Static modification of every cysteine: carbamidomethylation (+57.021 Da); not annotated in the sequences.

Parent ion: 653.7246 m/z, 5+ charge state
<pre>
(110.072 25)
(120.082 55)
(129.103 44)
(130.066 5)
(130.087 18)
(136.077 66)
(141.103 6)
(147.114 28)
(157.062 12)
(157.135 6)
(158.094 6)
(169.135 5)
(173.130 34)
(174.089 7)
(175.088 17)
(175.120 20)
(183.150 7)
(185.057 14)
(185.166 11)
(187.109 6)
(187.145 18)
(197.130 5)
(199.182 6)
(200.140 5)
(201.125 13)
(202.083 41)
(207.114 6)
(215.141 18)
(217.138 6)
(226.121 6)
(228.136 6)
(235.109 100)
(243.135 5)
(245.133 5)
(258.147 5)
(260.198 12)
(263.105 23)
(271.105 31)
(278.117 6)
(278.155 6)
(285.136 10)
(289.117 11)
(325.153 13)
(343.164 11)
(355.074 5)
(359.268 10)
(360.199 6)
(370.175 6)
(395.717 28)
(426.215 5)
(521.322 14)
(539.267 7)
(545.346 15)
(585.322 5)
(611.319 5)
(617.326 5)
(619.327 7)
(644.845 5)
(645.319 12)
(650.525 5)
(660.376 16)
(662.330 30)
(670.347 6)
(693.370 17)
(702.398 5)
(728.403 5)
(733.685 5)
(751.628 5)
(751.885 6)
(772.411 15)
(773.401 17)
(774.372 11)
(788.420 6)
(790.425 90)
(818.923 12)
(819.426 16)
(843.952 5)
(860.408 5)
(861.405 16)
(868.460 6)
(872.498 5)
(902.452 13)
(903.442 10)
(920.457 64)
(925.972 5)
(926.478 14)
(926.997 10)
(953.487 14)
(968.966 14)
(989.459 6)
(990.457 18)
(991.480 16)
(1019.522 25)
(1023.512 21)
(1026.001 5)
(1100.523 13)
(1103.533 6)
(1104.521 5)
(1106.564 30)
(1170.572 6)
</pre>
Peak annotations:
| m/z | ion |
|---|---|
| 235.109 | a2 |
| 790.425 | y7 |
| 136.077 | Imm-Y |
| 120.082 | Imm-F |
| 129.103 | y1-18 |
| 395.717 | y7^2 |
| 147.114 | y1 |
| 110.072 | Imm-H |
| 263.105 | b2 |
| 130.087 | y1-17 |
| 693.370 | y6 |
| 773.401 | y7-17 |
| 819.426 | y13^2 isotope |
| 772.411 | y7-18 |
| 953.487 | y8 |
| 521.322 | y4 |
| 201.125 | y2-17 |
| 818.923 | y13^2 |
| 619.327 | y5-17 |
| 868.460 | y14^2 |
| 989.459 | b8-18 |
| 426.215 | int PGDR |
| 733.685 | b17^3 |
| 925.972 | y15^2 |
| 200.140 | y2-18 |
Interpretation: DFMDDKRVYIMDVYNRHIYPGDRFAK (very likely, 90%)
PTMs: none | Precursor error: +6.8 ppm | Organism: Homo sapiens

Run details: Sample source (organism): Homo sapiens. The digesting enzyme was trypsin. Ion dissociation was performed by HCD.